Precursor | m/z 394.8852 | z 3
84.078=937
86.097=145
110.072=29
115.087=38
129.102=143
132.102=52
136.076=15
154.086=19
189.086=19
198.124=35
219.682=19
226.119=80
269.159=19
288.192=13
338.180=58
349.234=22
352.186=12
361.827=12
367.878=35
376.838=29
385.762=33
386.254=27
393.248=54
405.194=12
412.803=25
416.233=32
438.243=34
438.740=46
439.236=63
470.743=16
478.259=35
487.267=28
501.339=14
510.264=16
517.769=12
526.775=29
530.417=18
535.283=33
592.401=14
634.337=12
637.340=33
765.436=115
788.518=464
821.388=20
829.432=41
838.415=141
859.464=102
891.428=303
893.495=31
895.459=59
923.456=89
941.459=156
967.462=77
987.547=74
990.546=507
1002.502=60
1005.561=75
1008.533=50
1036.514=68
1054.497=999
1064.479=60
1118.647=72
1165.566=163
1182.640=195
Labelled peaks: no ion series assigned
Peptide: unidentified
Measured neutral mass: 1181.634 Da

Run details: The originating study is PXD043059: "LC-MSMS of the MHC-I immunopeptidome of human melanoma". This sample is of Homo sapiens origin. The sample: extract: MHC class I immunoprecipitated peptides. These are peptides measured without any protease digest. Spectrometer: orbitrap.